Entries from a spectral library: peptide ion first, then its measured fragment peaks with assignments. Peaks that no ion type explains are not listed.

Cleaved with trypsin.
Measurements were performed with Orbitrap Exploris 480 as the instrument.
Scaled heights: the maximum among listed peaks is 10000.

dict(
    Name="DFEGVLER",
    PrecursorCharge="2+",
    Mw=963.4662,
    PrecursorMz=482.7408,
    peakList=[(120.081, 4436, "immonium F"), (129.102, 7939, "internal-GV-CO"), (157.097, 1409, "internal-GV"), (175.119, 1592, "y1"), (215.139, 258, "internal-LE-CO"), (235.108, 10000, "a2"), (243.134, 289, "internal-LE"), (245.093, 318, "b2-H2O"), (249.124, 1721, "internal-FE-CO"), (263.103, 1725, "b2"), (277.119, 604, "internal-FE"), (287.135, 330, "y2-NH3"), (304.162, 653, "y2"), (392.144, 288, "b3"), (400.219, 446, "y3-NH3"), (417.246, 1726, "y3"), (516.313, 782, "y4"), (573.335, 7695, "y5"), (684.366, 1584, "y6-H2O"), (702.378, 8647, "y6")]
)
Confidence in the match: 0.99

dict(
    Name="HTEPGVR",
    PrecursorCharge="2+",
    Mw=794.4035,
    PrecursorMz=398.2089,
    peakList=[(110.071, 10000, "immonium H"), (158.092, 698, "y1-NH3"), (175.119, 2849, "y1"), (239.114, 819, "b2"), (274.188, 3019, "y2"), (411.235, 556, "y4-NH3"), (428.261, 3929, "y4"), (557.304, 1342, "y5"), (658.351, 4095, "y6")]
)
Confidence in the match: 0.98

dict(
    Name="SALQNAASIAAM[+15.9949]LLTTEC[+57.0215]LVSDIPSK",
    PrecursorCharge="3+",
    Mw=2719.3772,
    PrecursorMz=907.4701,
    peakList=[(129.102, 1880, "y1-H2O"), (130.087, 848, "y1-NH3"), (147.113, 1671, "y1"), (159.077, 893, "b2"), (234.145, 1573, "y2"), (272.161, 1083, "b3"), (331.198, 10000, "y3"), (444.282, 1660, "y4"), (497.238, 979, "b5-NH3"), (559.303, 907, "y5"), (585.295, 1864, "b6"), (646.340, 2025, "y6"), (1018.530, 2546, "y9"), (1127.552, 1187, "b12-H2O"), (1147.574, 2732, "y10"), (1248.620, 1892, "y11"), (1349.668, 4314, "y12")]
)
Confidence in the match: 0.99